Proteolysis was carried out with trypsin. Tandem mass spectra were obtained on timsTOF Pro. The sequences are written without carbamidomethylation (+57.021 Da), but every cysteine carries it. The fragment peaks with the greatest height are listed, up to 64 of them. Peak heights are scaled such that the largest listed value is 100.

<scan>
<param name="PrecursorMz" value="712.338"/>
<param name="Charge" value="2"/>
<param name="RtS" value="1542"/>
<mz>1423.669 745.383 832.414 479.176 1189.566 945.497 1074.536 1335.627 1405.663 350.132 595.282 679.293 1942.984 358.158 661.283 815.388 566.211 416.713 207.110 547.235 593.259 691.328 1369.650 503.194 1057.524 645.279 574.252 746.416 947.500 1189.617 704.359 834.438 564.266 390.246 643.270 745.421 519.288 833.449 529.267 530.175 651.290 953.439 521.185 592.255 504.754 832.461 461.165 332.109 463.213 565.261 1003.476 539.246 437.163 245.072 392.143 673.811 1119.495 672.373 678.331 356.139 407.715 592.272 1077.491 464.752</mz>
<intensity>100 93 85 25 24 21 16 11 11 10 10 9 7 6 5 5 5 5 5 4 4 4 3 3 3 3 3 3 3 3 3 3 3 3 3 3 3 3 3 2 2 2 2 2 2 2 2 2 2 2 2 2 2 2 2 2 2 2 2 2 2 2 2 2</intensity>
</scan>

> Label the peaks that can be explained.
* 207.110 = a2
* 350.132 = b3
* 358.158 = internal DEL
* 390.246 = y3
* 392.143 = internal FDE
* 416.713 = y7 2+
* 461.165 = b4-H2O
* 479.176 = b4
* 519.288 = y4
* 529.267 = y9-NH3 2+
* 564.266 = a5
* 574.252 = b5-H2O
* 592.255 = b5
* 595.282 = y10 2+
* 661.283 = b6-H2O
* 679.293 = b6
* 745.383 = y6
* 815.388 = y7-NH3
* 832.414 = y7
* 945.497 = y8
* 1057.524 = y9-NH3
* 1074.536 = y9
* 1189.566 = y10
* 1423.669 = parent

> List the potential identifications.
1. SFDELSPEESKR, high, 99%

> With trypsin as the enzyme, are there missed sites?
The sequence shows 1: after K11.